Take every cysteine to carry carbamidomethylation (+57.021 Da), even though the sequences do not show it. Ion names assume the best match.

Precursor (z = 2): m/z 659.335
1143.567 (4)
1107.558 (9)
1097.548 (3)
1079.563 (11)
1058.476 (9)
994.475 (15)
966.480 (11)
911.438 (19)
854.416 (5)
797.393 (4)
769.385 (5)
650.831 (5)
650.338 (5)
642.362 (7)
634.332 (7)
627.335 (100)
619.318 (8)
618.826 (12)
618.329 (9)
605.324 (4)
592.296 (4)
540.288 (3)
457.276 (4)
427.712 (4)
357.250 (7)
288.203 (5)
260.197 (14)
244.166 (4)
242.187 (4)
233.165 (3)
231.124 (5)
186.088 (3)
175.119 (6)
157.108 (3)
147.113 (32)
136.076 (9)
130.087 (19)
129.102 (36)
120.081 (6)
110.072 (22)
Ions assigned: 147.113 [y1 +K] | 260.197 [y2 +L] | 634.332 [b6] | 797.393 [b7 +Y] | 854.416 [b8 +G] | 427.712 [b8(2+)] | 911.438 [b9 +G] | 1058.476 [b10 +M[Oxidation]] | 129.102 [y1-H2O] | 130.087 [y1-NH3] | 242.187 [y2-H2O] | 457.276 [y5-CH4SO] | 994.475 [b10-CH4SO] | 1107.558 [b11-CH4SO] | 627.335 [p-CH4SO(2+)] | 120.081 [Imm-F] | 136.076 [Imm-Y]
Match: RTAFGTYGGM[Oxidation]LK
Estimated probability: 99%
Mods: oxidation on M10 | Elemental formula: C58H92N16O17S | Theoretical neutral mass: 1316.6547 Da | Share of listed intensity explained: 67% | Protein: Acetyl-CoA C-acetyltransferase (M513_10372, A0A085NEL3) | Protein's organism: Trichuris suis

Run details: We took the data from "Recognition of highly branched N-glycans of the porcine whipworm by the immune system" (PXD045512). The sample derives from Trichuris suis. Proteins were digested with trypsin. The instrument was Q Exactive.